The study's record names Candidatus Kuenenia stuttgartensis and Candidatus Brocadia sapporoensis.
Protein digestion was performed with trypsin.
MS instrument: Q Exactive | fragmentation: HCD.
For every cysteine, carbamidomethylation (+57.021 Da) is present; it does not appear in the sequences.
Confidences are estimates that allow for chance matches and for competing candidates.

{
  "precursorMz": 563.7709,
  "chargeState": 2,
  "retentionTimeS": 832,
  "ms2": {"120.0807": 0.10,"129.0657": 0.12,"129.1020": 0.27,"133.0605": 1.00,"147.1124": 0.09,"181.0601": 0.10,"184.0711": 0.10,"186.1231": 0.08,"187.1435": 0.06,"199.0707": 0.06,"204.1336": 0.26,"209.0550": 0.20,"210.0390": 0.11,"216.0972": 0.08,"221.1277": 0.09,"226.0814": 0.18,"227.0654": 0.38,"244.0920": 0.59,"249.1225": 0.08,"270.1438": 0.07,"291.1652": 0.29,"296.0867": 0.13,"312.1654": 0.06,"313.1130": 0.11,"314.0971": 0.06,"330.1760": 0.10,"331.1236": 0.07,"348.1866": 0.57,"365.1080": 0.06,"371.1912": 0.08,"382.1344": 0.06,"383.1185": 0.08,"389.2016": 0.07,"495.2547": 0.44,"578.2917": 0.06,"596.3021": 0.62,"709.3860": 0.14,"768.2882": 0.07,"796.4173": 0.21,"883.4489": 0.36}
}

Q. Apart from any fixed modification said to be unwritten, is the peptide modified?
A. Nope.

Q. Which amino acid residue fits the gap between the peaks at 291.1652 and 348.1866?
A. The gap comes to 57.0214. The residue that fits is glycine (G), residue mass 57.0215.

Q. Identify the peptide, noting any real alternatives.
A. DQSSITFGSGK (prob. 0.99)

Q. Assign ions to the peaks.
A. {"120.08": "imm(F)", "129.10": "y1-H2O", "147.11": "y1", "186.12": "y2-H2O", "204.13": "y2", "216.10": "a2", "221.13": "int. TF-CO", "226.08": "b2-H2O", "227.07": "b2-NH3", "244.09": "b2", "249.12": "int. TF", "291.17": "y3", "313.11": "b3-H2O", "314.10": "b3-NH3", "330.18": "y4-H2O", "331.12": "b3", "348.19": "y4", "389.20": "int. SSIT", "495.25": "y5", "578.29": "y6-H2O", "596.30": "y6", "709.39": "y7", "796.42": "y8", "883.45": "y9"}